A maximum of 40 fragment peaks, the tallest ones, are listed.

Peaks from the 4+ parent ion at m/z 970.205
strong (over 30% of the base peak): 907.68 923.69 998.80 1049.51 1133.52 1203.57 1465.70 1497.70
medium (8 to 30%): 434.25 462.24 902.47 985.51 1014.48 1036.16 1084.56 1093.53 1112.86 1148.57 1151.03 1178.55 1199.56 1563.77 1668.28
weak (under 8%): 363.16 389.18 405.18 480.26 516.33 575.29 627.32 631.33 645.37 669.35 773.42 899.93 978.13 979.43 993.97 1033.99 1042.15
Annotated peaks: b4-H2O = 363.16, b5-H2O = 462.24, y4 = 516.33, b6 = 627.32, y10(2+) = 631.33, y5 = 645.37, y6 = 773.42, y7 = 902.47, y30(4+) = 923.69, y8-CH4SO = 985.51, y16(2+) = 993.97, y24(3+) = 998.80, y8 = 1049.51, y27(3+) = 1133.52, y9 = 1148.57, y24-CH4SO(2+) = 1465.70, y24(2+) = 1497.70, y13 = 1563.77
Ranked matches:
#1 EGPPVFEQPEM[Oxidation]TYEKLMEYGNMLVM[Oxidation]EQENVKR (prob. 60%)
#2 EGPPVFEQPEMTYEKLM[Oxidation]EYGNMLVM[Oxidation]EQENVKR (prob. 30%)
Positional isomers that this scan does not fully resolve.

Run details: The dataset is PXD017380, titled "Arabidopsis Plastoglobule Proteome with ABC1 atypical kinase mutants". The sample was obtained from Arabidopsis thaliana. Sample details: strain: Col-0; time: 2.5 weeks growth; medium: soil, 16 hour photoperiod. Digestion protease: trypsin. What were the spectra measured on? Q Exactive.